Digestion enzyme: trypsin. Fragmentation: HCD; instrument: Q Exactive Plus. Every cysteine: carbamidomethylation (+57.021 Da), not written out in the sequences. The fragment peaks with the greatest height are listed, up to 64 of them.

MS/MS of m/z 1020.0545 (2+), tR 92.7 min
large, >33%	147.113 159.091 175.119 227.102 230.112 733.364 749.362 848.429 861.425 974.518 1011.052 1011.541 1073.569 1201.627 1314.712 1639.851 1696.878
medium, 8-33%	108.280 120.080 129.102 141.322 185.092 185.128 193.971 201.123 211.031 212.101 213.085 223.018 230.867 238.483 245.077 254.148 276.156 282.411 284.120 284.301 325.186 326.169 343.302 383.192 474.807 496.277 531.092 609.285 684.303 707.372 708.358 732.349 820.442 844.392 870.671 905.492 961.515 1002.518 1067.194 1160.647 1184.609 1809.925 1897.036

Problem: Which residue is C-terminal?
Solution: K (lysine).

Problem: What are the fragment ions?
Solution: 129.102 [y1-H2O], 147.113 [y1], 212.101 [b2-H2O], 213.085 [b2-NH3], 227.102 [internal-PE], 230.112 [b2], 276.156 [y2], 284.120 [internal-GPE], 325.186 [b3-H2O], 326.169 [b3-NH3], 383.192 [b4-NH3], 609.285 [b6-NH3], 707.372 [b7-H2O], 708.358 [b7-NH3], 733.364 [y7], 820.442 [y15^2], 844.392 [y8-NH3], 861.425 [y8], 905.492 [y17^2], 974.518 [y9], 1011.052 [p-H2O^2], 1011.541 [p-NH3^2], 1073.569 [y10], 1160.647 [b11-H2O], 1184.609 [y11-NH3], 1201.627 [y11], 1314.712 [y12], 1639.851 [y15], 1696.878 [y16]

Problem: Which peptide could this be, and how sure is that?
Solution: QTIGPEVLQVLQGADTLEK [firm]